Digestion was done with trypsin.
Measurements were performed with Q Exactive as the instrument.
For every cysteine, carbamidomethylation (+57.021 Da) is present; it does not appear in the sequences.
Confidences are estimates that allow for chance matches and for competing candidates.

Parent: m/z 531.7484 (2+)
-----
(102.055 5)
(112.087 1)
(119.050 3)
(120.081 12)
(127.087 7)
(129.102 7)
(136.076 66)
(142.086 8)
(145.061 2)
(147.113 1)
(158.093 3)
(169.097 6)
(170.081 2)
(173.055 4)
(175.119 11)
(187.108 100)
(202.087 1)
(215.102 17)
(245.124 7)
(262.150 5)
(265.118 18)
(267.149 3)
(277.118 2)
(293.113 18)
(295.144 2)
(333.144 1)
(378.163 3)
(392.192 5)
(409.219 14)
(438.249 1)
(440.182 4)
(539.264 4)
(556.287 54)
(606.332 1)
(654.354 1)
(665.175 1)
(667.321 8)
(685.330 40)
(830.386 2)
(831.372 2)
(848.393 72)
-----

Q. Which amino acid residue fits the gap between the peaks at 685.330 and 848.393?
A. Observed 163.063, residue mass 163.063, matched to tyrosine (Y).

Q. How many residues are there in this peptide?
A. A total of 8 residues.

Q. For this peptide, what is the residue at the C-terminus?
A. Arginine, R.

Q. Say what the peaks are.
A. 175.119 [y1 +R], 262.150 [y2 +S], 409.219 [y3 +F], 556.287 [y4 +F], 685.330 [y5 +E], 848.393 [y6 +Y], 215.102 [b2 +DV], 378.163 [b3 +Y], 158.093 [y1-NH3], 245.124 [y2-NH3], 392.192 [y3-NH3], 539.264 [y4-NH3], 667.321 [y5-H2O], 830.386 [y6-H2O], 831.372 [y6-NH3], 187.108 [a2], 265.118 [internal-YE-CO], 267.149 [internal-FF-CO], 277.118 [internal-EF], 293.113 [internal-YE], 295.144 [internal-FF], 440.182 [internal-YEF], 102.055 [imm. E], 112.087 [imm. R-NH3], 120.081 [imm. F], 136.076 [imm. Y]

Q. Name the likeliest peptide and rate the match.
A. {"DVYEFFSR": 0.99}

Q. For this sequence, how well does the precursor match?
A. +0.4 ppm, based on a calculated m/z of 531.7482.

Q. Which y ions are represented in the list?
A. y1, y2, y3, y4, y5 and y6.

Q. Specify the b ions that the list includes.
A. b2 and b3.